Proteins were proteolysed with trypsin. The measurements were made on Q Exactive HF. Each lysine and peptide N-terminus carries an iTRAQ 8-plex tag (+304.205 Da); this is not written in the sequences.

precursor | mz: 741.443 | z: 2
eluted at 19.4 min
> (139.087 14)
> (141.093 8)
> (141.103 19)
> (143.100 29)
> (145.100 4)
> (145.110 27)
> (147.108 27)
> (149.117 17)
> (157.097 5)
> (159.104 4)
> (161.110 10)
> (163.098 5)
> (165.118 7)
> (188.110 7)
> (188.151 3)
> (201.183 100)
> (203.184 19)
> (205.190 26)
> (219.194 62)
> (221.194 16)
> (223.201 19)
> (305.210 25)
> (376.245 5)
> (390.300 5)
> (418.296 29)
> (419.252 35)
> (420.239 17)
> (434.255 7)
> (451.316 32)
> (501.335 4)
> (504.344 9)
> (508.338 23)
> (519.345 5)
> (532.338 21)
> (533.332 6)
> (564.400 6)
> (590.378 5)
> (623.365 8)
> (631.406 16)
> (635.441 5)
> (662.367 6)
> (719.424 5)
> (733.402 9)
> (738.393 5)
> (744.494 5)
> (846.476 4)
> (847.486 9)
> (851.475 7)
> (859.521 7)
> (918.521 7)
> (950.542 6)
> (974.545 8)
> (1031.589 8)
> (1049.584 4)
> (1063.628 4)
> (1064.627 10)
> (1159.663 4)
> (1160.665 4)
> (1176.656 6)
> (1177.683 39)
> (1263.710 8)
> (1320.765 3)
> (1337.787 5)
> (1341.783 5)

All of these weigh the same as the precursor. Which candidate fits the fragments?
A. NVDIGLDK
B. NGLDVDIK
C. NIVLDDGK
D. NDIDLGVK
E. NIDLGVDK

C. Matched b and y fragment ions: 3 for A, 4 for B, 13 for C, 3 for D and 5 for E.

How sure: very high, 99%
Peaks accounted for: 305.210 (whole tag), 419.252 (b1), 451.316 (y1), 504.344 (a2), 508.338 (y2), 532.338 (b2), 623.365 (y3), 631.406 (b3), 738.393 (y4), 744.494 (b4), 851.475 (y5), 859.521 (b5), 950.542 (y6), 974.545 (b6), 1063.628 (y7)
Likely co-fragmented peptide: ITAEQALK, charge 2, m/z 741.46; its peaks: 519.345 (b2), 564.400 (y2), 590.378 (b3), 635.441 (y3), 719.424 (b4), 847.486 (b5), 918.521 (b6), 1064.627 (y7)